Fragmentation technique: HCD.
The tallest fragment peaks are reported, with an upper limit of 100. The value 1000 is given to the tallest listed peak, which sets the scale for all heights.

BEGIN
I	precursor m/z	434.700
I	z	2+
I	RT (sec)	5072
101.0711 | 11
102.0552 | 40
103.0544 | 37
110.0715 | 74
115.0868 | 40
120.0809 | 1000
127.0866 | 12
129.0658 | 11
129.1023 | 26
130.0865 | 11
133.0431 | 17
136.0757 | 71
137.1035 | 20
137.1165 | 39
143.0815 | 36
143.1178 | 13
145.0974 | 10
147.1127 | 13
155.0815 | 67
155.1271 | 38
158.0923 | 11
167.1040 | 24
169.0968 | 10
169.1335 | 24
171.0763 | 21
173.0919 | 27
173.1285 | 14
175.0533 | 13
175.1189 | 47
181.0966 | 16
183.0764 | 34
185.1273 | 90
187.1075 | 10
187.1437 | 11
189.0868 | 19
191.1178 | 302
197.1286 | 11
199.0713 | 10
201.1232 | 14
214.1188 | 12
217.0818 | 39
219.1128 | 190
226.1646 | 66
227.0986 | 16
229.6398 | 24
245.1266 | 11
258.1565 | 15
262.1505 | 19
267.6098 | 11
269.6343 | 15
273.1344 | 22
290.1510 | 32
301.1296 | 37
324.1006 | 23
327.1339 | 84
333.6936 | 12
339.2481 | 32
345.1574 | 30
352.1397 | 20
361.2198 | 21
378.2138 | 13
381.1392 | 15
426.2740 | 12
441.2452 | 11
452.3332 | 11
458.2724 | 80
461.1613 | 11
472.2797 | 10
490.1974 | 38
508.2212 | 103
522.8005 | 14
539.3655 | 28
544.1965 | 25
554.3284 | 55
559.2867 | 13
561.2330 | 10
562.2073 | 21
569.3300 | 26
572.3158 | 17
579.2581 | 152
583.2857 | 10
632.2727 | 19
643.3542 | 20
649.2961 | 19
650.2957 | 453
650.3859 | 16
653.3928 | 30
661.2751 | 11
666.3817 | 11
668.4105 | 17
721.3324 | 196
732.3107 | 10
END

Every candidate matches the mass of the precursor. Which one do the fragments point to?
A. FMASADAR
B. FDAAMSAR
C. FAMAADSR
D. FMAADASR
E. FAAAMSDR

E fits best. Match counts for b and y ions: 3 for A, 2 for B, 5 for C, 3 for D and 7 for E.

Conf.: 90%
Annotation: Imm-F = 120.08, y6 = 650.30, a2 = 191.12, y7 = 721.33, b2 = 219.11, b6 = 579.26, y4 = 508.22, y1 = 175.12, internal-AA-CO = 115.09, internal-AA = 143.08, b3 = 290.15, internal-AAAM = 345.16, internal-AAA = 214.12, y1-NH3 = 158.09